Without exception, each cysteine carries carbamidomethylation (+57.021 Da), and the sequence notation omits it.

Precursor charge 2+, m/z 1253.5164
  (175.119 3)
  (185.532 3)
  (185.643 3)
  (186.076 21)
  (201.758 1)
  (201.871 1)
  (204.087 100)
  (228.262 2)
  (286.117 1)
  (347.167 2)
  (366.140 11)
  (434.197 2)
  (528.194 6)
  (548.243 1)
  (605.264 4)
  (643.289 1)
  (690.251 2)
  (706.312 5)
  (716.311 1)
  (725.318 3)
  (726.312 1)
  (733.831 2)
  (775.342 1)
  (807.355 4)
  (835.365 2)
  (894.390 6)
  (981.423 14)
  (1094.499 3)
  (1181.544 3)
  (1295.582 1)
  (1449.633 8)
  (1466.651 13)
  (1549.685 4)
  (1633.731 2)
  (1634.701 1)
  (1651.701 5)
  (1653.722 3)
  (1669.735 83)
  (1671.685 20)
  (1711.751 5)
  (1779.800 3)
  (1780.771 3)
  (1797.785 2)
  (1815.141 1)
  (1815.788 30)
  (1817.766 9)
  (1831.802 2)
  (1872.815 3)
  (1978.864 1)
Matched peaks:
175.119: y1 +R
347.167: y3 +GD
434.197: y4 +S
548.243: y5 +N
605.264: y6 +G
706.312: y7 +T
807.355: y8 +T
894.390: y9 +S
981.423: y10 +S
1094.499: y11 +L
1181.544: y12 +S
1295.582: y13 +N
286.117: b3 +GNN
186.076: ox HexNAc-H2O
204.087: ox HexNAc
366.140: ox HexHexNAc
528.194: ox Hex2HexNAc
733.831: Y0(2+)
835.365: Y1(2+)
1466.651: Y0
1669.735: Y1
1815.788: Y1+Fuc
1872.815: Y2
Peptide: GN(+1038.38)NSLSSTTGNSGDR picked at isotope +1 (confidence 90%)
PTMs: an N-glycan of composition HexNAc2Hex3Fuc1 on N2
Theoretical neutral mass: 2504.0145 Da
Intensity explained: 78%
Bonds covered: 12 of 14
Neutral mass: 2505.018 Da (M+1 peak)
Residues the ladder does not order: G1-N2, G13-D14

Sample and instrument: Species of origin: Temnothorax nylanderi. The study asks how the cestode Anomotaenia brevis changes its ant intermediate host Temnothorax nylanderi, which lives longer and changes behaviour and colour when infected. Haemolymph proteomes of infected ants and uninfected ants were compared to find parasite-secreted proteins and shifts in host proteins. Proteolytic enzyme: trypsin. MS2 spectra: HCD, acquired on Q Exactive HF.